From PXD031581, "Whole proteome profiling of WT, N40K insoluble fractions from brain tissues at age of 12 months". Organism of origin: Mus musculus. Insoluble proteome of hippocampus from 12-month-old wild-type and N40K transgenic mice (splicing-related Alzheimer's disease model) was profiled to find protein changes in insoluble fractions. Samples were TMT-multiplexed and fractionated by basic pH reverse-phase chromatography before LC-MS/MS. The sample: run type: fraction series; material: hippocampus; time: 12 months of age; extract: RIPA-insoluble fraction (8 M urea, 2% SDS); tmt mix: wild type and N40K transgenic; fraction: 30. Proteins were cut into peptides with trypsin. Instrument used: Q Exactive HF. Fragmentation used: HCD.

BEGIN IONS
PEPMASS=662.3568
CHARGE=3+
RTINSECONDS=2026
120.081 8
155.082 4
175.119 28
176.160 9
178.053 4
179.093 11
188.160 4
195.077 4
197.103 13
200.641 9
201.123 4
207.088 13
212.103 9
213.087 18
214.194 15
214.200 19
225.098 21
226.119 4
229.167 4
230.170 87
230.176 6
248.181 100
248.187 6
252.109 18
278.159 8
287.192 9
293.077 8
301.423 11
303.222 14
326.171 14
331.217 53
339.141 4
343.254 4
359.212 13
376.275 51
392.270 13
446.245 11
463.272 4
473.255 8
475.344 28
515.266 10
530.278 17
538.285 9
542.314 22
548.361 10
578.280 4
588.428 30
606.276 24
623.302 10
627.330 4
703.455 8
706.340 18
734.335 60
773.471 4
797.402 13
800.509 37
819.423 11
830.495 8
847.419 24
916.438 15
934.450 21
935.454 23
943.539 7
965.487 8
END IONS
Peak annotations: 376.275 [y1 +K[TMT6plex]] | 475.344 [y2 +V] | 588.428 [y3 +I] | 703.455 [y4 +D] | 800.509 [y5 +P] | 359.212 [b1 +[TMT6plex]-E] | 446.245 [b2 +S] | 606.276 [b3 +C[Carbamidomethyl]] | 734.335 [b4 +Q] | 847.419 [b5 +I] | 934.450 [b6 +S] | 916.438 [b6-H2O] | 331.217 [a1] | 578.280 [a3] | 706.340 [a4] | 819.423 [a5] | 326.171 [internal PDI] | 339.141 [internal SHN] | 230.170 [tag ion] | 935.454 [b6 isotope]
Best candidate: [TMT6plex]-ESC[Carbamidomethyl]QISHNPDIVK[TMT6plex]
Conf.: 99%
PTMs: a TMT 6/10/11-plex tag on the N-terminus, carbamidomethylation on C3 and a TMT 6/10/11-plex tag on K13 | Molecular formula: C79[13C]8H143N21[15N]2O27S | Calculated monoisotopic mass: 1984.0454 Da | Precursor error: +1.6 ppm | Cleavages seen: 11 of 12 | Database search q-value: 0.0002 | Organism: Mus musculus | Precursor neutral mass: 1984.049 Da | Residues the ladder does not order: H7-N8